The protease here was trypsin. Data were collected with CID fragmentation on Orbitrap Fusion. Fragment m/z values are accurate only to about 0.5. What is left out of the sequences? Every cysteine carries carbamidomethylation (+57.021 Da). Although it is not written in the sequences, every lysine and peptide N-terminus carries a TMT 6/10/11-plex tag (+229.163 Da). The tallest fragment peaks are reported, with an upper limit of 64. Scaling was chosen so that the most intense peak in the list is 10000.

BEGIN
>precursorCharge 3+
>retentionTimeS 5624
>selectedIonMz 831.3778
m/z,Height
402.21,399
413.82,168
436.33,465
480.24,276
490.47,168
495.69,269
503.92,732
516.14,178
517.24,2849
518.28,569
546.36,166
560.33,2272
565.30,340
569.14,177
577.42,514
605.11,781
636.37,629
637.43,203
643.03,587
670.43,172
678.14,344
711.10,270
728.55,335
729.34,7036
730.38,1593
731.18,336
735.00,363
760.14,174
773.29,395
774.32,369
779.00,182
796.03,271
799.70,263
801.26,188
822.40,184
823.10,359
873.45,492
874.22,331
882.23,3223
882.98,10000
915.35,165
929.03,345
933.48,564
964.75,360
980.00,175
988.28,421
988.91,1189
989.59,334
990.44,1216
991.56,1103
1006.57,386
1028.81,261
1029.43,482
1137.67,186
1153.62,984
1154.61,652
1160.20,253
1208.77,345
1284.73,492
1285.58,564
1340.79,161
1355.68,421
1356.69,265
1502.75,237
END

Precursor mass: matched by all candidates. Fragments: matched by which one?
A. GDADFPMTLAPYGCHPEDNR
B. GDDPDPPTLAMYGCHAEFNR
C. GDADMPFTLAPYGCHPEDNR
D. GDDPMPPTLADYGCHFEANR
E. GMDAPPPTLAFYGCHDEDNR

The answer is B, GDDPDPPTLAMYGCHAEFNR. Matched b and y ion counts: 3 for A, 25 for B, 2 for C, 14 for D and 2 for E.

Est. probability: 99%
Ions assigned:
* 402.21 = b2
* 436.33 = y3
* 517.24 = b3
* 518.28 = b3 iso1
* 565.30 = y4
* 577.42 = y9++
* 605.11 = b10++
* 636.37 = y5
* 637.43 = y5 iso1
* 643.03 = y10++
* 729.34 = b5
* 730.38 = b5 iso1
* 735.00 = y12++
* 882.23 = y15++
* 929.03 = b15++
* 933.48 = y7
* 964.75 = b16++
* 988.91 = y17++
* 990.44 = y8
* 1006.57 = b8-H2O
* 1137.67 = b9
* 1153.62 = y9
* 1154.61 = y9 iso1
* 1208.77 = b10
* 1284.73 = y10
* 1355.68 = y11
* 1356.69 = y11 iso1
* 1502.75 = b12